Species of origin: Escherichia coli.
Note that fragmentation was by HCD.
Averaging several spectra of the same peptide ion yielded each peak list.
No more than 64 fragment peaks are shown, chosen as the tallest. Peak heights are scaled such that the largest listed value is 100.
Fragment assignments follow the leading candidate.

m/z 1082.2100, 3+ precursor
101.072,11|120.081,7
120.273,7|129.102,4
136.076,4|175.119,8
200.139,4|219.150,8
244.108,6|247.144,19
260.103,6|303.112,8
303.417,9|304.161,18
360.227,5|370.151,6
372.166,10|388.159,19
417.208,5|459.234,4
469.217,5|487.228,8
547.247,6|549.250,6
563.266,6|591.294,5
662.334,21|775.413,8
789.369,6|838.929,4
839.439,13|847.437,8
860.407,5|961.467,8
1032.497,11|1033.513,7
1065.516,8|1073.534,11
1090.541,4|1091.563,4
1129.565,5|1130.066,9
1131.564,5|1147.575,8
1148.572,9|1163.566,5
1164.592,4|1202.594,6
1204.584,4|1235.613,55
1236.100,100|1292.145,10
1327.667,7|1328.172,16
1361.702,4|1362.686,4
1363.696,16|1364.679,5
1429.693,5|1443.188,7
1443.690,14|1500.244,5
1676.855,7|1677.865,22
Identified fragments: 120.08 [imm. F]; 175.12 [y1]; 219.15 [a2]; 247.14 [b2]; 303.11 [C(+57.02)AA internal]; 304.16 [y2]; 360.23 [b3]; 547.25 [y5]; 591.29 [b5]; 662.33 [b6]; 775.41 [b7]; 789.37 [y7]; 860.41 [y8]; 961.47 [y9]; 1032.50 [y10]; 1033.51 [y10 isotope]; 1129.57 [y22^2]; 1130.07 [y22^2 isotope]; 1131.56 [y11]; 1202.59 [y12]; 1235.61 [y24^2]; 1236.10 [y24^2 isotope]; 1292.15 [y25^2]; 1327.67 [y26^2]; 1328.17 [y26^2 isotope]; 1443.19 [y28^2]; 1443.69 [y28^2 isotope]
Match: VFIC(+57.02)AAIPDELATREEGAVAVATAIEAGDER (confidence 0.99)
Molecular formula: C139H226N38O49S | Calculated monoisotopic mass: 3243.6082 Da | Bonds covered: 15 of 30 | Species: Escherichia coli | Order not fixed by the main ion series: V1-F2, C4-A5, P8-D9, E10-V19, I25-E26, A27-D29